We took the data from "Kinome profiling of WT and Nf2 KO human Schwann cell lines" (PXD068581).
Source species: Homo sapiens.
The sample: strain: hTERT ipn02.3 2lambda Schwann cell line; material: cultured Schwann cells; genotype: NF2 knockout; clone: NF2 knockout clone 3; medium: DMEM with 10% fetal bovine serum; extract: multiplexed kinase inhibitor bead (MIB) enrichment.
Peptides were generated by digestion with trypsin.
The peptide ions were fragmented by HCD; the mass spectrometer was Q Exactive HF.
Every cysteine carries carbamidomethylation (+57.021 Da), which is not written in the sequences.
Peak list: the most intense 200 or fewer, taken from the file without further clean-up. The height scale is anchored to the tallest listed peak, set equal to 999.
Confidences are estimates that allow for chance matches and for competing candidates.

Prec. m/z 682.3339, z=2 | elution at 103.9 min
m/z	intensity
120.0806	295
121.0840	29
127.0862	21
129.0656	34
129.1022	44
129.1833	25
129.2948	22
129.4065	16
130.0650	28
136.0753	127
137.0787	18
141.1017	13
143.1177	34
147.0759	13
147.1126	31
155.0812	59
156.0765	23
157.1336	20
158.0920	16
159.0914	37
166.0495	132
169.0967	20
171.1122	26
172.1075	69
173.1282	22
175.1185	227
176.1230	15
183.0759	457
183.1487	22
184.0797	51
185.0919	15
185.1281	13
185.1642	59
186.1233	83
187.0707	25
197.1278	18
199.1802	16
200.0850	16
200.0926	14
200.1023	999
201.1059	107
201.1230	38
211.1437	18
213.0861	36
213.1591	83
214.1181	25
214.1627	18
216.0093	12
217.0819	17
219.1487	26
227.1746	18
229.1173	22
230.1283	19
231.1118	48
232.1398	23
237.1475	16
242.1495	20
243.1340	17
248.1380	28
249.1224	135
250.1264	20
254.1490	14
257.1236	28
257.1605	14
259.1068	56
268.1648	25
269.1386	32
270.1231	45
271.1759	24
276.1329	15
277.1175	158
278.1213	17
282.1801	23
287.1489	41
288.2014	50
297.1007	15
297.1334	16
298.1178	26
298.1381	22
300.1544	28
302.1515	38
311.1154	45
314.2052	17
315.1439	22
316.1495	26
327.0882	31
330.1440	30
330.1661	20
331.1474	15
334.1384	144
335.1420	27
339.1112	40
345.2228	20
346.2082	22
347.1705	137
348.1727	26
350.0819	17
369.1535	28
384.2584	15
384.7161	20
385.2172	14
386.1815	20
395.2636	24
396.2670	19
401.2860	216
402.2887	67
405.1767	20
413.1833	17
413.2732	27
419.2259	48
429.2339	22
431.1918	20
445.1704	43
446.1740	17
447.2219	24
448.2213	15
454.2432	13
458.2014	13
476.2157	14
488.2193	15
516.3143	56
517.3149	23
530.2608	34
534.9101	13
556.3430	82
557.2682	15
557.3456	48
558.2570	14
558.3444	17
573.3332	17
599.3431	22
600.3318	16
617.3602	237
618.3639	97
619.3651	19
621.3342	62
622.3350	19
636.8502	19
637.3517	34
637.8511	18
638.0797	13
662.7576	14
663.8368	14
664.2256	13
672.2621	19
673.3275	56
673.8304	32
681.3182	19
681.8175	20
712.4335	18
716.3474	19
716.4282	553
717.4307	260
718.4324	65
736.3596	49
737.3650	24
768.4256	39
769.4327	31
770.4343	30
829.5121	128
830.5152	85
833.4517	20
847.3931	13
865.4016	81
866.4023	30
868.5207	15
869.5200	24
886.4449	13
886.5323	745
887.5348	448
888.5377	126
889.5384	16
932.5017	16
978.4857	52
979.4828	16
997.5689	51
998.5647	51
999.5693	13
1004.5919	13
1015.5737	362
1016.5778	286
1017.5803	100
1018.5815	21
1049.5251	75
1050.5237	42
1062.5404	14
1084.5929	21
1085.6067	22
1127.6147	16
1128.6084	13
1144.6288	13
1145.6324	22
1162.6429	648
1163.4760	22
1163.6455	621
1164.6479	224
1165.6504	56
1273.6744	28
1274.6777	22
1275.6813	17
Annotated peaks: y1 +R 175.12; y2 +G 232.14; y3 +I 345.22; y5 +FE 621.33; y6 +D 736.36; y7 +E 865.40; y8 +L 978.49; y9 +A 1049.53; b2 +QW 315.14; b3 +A 386.18; y1-NH3 158.09; y7-H2O 847.39; b2-H2O 297.13; b2-NH3 298.12; b3-NH3 369.15; a2 287.15; parent-H2O²⁺ 673.33; immonium F 120.08; immonium W 159.09; immonium F M+1 121.08; y1 M+1 176.12; y5 M+1 622.34; parent-H2O²⁺ M+1 673.83; y6 M+1 737.37; y7 M+1 866.40; y8 M+1 979.48; y9 M+1 1050.52
Peptide: QWALEDFEIGR
Reliability: 90%
Formula: C62H90N16O19
Calculated mass: 1362.6568 Da
Cleavages seen: 8 of 10
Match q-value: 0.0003
Protein's organism: Homo sapiens
Order not shown by the fragments: Q1-W2, F7-E8